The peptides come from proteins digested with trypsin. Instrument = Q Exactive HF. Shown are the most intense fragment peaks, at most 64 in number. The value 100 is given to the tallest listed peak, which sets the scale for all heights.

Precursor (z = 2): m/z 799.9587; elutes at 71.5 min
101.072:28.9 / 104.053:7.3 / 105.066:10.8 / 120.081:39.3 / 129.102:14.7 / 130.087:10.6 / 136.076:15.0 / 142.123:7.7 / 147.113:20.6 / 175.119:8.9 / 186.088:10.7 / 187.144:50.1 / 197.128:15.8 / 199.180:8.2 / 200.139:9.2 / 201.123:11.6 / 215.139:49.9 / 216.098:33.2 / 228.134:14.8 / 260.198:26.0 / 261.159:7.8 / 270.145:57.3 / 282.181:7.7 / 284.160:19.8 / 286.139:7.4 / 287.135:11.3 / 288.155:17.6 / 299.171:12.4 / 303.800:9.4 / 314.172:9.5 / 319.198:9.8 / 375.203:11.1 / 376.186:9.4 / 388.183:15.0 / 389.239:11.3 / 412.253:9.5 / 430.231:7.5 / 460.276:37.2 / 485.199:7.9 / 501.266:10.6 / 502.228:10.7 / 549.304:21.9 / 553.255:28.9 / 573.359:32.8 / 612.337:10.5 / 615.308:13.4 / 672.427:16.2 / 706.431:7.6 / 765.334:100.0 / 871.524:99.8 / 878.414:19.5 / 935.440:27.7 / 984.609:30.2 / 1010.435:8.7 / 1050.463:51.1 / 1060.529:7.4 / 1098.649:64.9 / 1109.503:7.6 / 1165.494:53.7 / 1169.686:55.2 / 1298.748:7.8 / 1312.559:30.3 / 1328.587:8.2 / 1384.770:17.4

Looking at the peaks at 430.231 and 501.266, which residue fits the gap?
Difference 71.035, in line with alanine (A) (residue mass 71.037).

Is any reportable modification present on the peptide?
No, nothing to report.

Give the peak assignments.
147.113 → y1+
260.198 → y2+
389.239 → y3+
460.276 → y4+
573.359 → y5+
672.427 → y6+
871.524 → y8+
984.609 → y9+
1098.649 → y10+
1169.686 → y11+
1384.770 → y13+
215.139 → b2+
430.231 → b4+
501.266 → b5+
615.308 → b6+
129.102 → y1-H2O+
130.087 → y1-NH3+
197.128 → b2-H2O+
284.160 → b3-H2O+
187.144 → a2+
186.088 → internal AN
200.139 → internal NI-CO
216.098 → internal SQ
228.134 → internal NI
287.135 → internal SQA
299.171 → internal ANI
314.172 → internal LAE
388.183 → internal TSQA
412.253 → internal IAQV
101.072 → Q immonium

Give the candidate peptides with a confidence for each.
LTSQANIAQVLAELK (0.99)

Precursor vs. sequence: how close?
Theoretical m/z = 799.9592, thus error = -0.7 ppm.

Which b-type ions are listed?
b2, b4, b5 and b6.

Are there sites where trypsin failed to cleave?
Zero.

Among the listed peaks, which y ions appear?
y1, y2, y3, y4, y5, y6, y8, y9, y10, y11 and y13.